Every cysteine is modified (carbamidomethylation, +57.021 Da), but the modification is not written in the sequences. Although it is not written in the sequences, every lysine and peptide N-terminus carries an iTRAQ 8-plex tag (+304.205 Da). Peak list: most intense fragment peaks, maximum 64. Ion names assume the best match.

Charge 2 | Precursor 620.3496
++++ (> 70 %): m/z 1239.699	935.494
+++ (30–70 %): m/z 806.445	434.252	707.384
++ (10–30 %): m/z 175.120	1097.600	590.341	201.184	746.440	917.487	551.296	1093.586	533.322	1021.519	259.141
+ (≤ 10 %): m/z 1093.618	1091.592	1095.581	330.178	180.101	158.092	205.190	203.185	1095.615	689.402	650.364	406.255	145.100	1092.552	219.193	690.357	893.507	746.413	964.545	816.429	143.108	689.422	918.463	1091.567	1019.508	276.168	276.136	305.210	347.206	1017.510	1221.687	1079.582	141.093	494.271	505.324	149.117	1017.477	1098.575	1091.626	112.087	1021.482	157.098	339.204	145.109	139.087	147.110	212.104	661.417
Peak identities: y1 175.120; y2 276.168; y3 347.206; y4 494.271; y5 551.296; y6 650.364; y7 707.384; y8 806.445; b1 434.252; b2 533.322; b3 590.341; b4 689.422; b5 746.440; b6 893.507; b7 964.545; y1-NH3 158.092; y2-NH3 259.141; y3-NH3 330.178; y7-NH3 690.357; a1 406.255; a2 505.324; a4 661.417; parent 1239.699; internal GFA 276.136; immonium R-NH3 112.087
Ranking:
#1 EVGVGFATR, firm, 99%
Mods: only the fixed ones
Theoretical neutral mass: 1238.6926 Da
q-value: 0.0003
From protein: Cytosolic fatty-acid binding proteins domain-containing protein (FABP4, A0ABI7W7X0)
Location: 23-31
Species: Felis catus
Observed mass: 1238.685 Da

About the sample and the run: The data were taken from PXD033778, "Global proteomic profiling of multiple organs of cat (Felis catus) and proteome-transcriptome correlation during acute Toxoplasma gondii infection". The analysed material came from Felis catus. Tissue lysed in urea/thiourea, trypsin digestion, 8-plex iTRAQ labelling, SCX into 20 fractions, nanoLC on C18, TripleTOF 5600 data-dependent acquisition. The sample: time: 7 days post-infection. Digestion: trypsin. Instrument used: TripleTOF 5600.